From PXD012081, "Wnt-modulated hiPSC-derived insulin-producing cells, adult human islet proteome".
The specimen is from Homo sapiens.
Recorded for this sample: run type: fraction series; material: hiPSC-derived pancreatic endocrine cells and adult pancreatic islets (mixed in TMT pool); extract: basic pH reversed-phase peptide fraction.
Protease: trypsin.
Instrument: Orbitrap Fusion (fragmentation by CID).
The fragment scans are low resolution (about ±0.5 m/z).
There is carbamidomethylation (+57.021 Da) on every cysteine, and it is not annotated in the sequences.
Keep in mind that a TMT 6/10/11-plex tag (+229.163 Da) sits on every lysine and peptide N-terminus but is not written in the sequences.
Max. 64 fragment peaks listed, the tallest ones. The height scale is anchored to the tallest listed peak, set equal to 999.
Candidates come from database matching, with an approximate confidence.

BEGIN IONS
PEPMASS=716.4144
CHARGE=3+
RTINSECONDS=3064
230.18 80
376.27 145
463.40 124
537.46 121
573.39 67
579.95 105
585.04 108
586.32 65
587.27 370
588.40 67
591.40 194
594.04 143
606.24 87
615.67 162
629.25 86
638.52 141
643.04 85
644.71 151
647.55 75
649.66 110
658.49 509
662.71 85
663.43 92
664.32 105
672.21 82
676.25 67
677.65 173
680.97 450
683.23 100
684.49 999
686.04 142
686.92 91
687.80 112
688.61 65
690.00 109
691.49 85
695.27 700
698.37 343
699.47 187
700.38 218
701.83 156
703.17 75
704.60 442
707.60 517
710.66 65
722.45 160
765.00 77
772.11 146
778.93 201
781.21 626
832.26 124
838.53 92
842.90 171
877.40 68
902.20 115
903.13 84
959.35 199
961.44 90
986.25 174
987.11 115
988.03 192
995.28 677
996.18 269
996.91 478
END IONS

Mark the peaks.
ion	m/z
y_9 2+	781.21
b_8 2+	658.49
y_4	704.60
b_4	587.27
b_5-H2O	698.37
b_10 2+	778.93
y_3	591.40
b_5-H2O iso1	699.47
b_11 2+	842.90
b_9 2+	722.45
y_1	376.27
b_7 2+	594.04
y_2	463.40
b_6 2+	537.46
b_7-H2O 2+	585.04
y_10 2+	838.53
y_6	961.44
b_4 iso1	588.40
y_3-H2O	573.39
precursor-H2O 3+	710.66

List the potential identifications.
NGADEKLEQIQSK
Confidence: 0.99
Lower-ranked matches: -

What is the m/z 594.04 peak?
The peak at m/z 594.04 is the ion b_7 2+, which here means the first 7 residues (NGADEKL), charge 2+.

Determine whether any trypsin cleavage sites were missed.
1, located after K6.

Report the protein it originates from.
Activating transcription factor 7-interacting protein 1 (ATF7IP, Q6VMQ6), residues 320 to 332.

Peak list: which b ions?
b4, b6, b7, b8, b9, b10 and b11.